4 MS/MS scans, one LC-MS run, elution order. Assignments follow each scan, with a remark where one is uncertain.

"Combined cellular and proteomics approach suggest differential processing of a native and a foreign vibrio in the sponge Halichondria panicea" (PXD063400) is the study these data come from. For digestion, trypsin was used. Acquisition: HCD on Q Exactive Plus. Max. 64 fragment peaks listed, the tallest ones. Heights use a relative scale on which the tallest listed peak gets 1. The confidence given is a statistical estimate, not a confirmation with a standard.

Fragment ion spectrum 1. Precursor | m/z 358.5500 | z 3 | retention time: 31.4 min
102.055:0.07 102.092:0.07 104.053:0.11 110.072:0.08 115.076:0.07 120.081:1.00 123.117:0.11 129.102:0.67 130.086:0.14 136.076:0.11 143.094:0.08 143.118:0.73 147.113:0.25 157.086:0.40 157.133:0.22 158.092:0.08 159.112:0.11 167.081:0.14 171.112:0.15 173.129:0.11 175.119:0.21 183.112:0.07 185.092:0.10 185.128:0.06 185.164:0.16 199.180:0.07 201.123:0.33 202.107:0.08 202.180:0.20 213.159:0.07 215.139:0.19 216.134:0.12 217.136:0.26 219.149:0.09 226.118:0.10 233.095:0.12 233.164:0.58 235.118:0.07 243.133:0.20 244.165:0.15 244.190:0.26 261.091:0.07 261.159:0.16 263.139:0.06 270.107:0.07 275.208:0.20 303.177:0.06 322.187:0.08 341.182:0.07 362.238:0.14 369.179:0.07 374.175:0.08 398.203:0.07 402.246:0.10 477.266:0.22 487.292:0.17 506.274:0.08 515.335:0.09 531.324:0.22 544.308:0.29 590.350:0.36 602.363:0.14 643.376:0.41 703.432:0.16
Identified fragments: {"y1-H2O": 129.10, "y1-NH3": 130.09, "y1": 147.11, "y3++": 159.11, "y2-NH3": 201.12, "b2": 216.13, "b6": 643.38}
Assignment: KSDKIANVAK, tentative
Measured neutral mass: 1072.628 Da

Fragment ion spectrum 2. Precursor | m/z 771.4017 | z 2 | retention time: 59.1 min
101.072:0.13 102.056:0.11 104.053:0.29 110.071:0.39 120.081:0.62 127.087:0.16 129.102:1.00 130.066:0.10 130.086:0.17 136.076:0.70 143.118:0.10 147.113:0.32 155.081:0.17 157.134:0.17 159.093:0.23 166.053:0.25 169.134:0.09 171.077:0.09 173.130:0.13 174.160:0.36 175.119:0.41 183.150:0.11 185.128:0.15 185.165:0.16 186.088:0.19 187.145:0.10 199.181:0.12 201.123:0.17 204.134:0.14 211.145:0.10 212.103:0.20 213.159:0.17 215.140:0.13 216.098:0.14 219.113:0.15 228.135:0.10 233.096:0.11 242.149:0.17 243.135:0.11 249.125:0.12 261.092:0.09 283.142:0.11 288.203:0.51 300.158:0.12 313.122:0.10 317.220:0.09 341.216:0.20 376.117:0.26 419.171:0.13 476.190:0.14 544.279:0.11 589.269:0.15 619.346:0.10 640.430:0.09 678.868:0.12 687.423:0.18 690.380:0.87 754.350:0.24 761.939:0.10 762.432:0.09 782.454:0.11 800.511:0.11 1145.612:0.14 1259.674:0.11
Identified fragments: {"imm. E": 102.06, "y1-H2O": 129.10, "y1-NH3": 130.09, "y1": 147.11, "imm. W": 159.09, "b2": 186.09, "b3": 283.14, "y3": 317.22, "y12++": 678.87, "y6": 687.42, "y7": 800.51, "y10": 1145.61, "y11": 1259.67}
Assignment: ANPNSEEIWLAAVK, fairly confident
PTMs: none
Precursor error: +0.2 ppm
Bond coverage: 7 of 13
Measured neutral mass: 1540.789 Da

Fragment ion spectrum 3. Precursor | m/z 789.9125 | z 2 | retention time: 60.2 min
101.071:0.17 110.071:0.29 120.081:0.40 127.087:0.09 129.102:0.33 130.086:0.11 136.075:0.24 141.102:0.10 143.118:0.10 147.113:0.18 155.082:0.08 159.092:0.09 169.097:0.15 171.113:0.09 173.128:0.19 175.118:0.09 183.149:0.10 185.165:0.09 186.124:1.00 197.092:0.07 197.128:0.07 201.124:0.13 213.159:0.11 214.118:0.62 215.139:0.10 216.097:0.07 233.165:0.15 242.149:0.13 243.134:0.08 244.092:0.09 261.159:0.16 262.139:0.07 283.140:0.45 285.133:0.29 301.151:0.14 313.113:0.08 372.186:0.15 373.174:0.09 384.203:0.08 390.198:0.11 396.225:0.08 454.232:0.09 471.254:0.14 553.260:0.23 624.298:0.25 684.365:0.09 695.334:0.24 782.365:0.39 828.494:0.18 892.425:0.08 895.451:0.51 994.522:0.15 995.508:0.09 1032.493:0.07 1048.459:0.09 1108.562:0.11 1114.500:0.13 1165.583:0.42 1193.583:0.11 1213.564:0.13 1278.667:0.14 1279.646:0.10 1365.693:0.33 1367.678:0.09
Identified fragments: none
Assignment: unidentified
Measured neutral mass: 1577.810 Da

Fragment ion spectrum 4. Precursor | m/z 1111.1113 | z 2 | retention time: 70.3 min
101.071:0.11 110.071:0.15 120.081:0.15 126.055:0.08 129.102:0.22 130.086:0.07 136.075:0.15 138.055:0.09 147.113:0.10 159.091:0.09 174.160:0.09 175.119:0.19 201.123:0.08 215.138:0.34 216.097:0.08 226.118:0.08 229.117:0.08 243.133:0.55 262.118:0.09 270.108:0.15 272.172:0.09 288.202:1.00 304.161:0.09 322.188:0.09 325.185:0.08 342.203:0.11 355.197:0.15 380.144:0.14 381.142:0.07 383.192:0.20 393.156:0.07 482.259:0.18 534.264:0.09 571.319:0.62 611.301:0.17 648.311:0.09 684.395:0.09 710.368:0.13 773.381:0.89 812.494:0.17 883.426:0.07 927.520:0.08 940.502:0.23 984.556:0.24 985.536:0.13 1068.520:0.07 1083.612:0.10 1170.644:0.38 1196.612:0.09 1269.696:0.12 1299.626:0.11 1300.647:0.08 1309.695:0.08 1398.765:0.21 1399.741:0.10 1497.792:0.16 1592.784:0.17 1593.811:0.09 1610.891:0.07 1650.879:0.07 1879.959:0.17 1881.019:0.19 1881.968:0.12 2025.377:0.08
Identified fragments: {"y1": 175.12, "internal-DL-CO": 201.12, "a2": 215.14, "internal-DL": 229.12, "b2": 243.13, "internal-PGD": 270.11, "y2": 288.20, "b3": 342.20, "internal-PGDL": 383.19, "internal-PGDLV": 482.26, "y5": 571.32, "b6": 611.30, "y6": 684.40, "y7": 812.49, "y8": 927.52, "y18++": 940.50, "y9": 984.56, "y10": 1083.61, "y11": 1170.64, "y12": 1269.70, "y13": 1398.77, "y15": 1610.89, "b16": 1650.88}
Assignment: ELVPGDLVEVSVGDKIPADLR, confident
PTMs: none
Precursor error: +3.5 ppm
Bond coverage: 14 of 20
Measured neutral mass: 2220.208 Da